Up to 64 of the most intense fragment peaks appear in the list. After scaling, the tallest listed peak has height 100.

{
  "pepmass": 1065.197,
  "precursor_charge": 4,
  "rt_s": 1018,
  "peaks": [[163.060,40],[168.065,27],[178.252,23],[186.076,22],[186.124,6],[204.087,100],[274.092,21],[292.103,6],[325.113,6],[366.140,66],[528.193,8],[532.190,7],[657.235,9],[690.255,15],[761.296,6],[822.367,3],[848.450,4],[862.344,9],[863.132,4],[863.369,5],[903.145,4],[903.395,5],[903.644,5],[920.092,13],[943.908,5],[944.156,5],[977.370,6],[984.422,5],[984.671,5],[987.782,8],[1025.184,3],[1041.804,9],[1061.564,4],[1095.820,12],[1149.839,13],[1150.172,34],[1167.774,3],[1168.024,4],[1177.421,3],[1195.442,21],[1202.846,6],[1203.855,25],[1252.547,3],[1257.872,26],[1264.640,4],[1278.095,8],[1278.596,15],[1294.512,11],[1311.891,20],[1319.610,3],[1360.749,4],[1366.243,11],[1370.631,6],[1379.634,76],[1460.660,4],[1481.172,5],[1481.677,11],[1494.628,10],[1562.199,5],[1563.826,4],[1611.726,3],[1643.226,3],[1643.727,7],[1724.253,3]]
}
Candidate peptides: no peptide assigned
Measured neutral mass: 4256.759 Da

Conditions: Sample species: Homo sapiens. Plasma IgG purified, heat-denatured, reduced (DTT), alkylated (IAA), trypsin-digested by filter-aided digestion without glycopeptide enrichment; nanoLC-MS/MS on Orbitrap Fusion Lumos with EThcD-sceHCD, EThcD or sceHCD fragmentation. Sample conditions: material: blood plasma IgG; clinical group: healthy control. Enzyme: trypsin. Instrument and fragmentation method: Orbitrap Fusion Lumos, HCD.